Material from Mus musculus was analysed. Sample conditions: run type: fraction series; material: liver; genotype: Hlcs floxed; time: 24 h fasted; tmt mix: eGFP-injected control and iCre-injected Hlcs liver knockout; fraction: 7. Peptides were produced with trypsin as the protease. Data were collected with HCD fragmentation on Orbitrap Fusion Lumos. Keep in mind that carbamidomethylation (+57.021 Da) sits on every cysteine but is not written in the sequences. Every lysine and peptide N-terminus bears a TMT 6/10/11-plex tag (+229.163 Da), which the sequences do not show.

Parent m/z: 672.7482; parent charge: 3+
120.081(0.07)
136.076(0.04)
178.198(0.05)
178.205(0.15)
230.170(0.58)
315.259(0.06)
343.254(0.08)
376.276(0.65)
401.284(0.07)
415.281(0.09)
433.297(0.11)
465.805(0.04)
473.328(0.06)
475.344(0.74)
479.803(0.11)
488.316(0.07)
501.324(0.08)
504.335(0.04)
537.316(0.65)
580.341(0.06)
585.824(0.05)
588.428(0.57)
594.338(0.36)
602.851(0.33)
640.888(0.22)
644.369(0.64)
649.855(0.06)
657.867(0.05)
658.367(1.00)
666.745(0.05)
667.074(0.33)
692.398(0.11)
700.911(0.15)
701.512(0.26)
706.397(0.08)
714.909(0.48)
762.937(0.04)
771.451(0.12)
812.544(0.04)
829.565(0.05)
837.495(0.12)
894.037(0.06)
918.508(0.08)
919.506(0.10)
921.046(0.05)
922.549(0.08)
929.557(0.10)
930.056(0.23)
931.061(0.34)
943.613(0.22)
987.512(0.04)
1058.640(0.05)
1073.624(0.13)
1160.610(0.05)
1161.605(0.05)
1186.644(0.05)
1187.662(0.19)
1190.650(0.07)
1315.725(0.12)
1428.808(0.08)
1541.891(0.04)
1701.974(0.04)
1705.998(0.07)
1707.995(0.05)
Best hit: IKEEDNQLIVK - 0.99
Calculated monoisotopic mass: 2015.2235 Da
Mass error: -0.4 ppm
Share of listed intensity explained: 65%
Bonds covered: 9 of 10
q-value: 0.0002
From protein: CD82 antigen (Cd82, P40237)
Residues: 179-189
What each peak is: 658.367 b7++ | 475.344 y2 | 537.316 b5++ | 376.276 y1 | 230.170 whole tag | 588.428 y3 | 714.909 b8++ | 594.338 b6++ | 667.074 parent-NH3+++ | 701.512 y4 | 943.613 y6 | 1187.662 b6 | 1073.624 b5 | 837.495 y10++ | 771.451 b9++ | 1315.725 b7 | 479.803 b4++ | 415.281 b3++ | 343.254 b1 | 1428.808 b8 | 706.397 b8-NH3++ | 649.855 b7-NH3++ | 315.259 a1 | 585.824 b6-NH3++ | 1058.640 y7 | 666.745 parent-H2O+++ | 762.937 b9-NH3++ | 1541.891 b9